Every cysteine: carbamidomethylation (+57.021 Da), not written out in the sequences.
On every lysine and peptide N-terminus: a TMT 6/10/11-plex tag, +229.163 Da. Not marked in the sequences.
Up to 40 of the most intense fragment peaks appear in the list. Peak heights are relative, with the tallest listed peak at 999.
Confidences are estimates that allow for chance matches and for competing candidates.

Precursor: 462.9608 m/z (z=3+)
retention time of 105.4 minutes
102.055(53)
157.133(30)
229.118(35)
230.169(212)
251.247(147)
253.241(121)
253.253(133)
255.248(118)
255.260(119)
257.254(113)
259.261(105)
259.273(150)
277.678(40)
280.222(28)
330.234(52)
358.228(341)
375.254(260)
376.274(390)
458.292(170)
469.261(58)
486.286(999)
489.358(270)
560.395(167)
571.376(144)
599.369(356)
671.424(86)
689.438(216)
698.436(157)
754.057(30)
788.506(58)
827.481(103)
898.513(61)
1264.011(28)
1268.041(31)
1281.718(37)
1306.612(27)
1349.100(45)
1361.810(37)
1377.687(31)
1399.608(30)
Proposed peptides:
* QQIVEAIK (very strong, 99%)
Mods: only the fixed ones
Molecular formula: C57[13C]8H113N13[15N]2O17
Precursor mass error: -3.0 ppm
Explained intensity: 70%
Backbone bonds with an ion: 7 of 7
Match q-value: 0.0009
Taxon: Mytilus galloprovincialis
Order not fixed by the main ion series: none
Peaks accounted for: 102.055 is immonium E | 229.118 is internal-VE | 230.169 is whole tag | 330.234 is a1 | 358.228 is b1 | 376.274 is y1 | 458.292 is a2 | 469.261 is b2-NH3 | 486.286 is b2 | 489.358 is y2 | 560.395 is y3 | 571.376 is a3 | 599.369 is b3 | 671.424 is y4-H2O | 689.438 is y4 | 698.436 is b4 | 788.506 is y5 | 827.481 is b5 | 898.513 is b6

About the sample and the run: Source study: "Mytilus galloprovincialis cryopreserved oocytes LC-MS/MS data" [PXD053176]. Source species: Mytilus galloprovincialis. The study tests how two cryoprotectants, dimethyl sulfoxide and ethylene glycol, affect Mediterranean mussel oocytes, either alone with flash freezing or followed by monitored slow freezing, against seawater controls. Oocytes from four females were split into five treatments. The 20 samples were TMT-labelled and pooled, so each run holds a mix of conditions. The sample: material: oocytes; multiplexed conditions: seawater control, DMSO 1.5 M, ethylene glycol 1.5 M, each cryoprotectant with flash freezing or monitored slow freezing; fraction: 5. Digestion enzyme: trypsin. Measurements were performed with LTQ Orbitrap Elite as the instrument.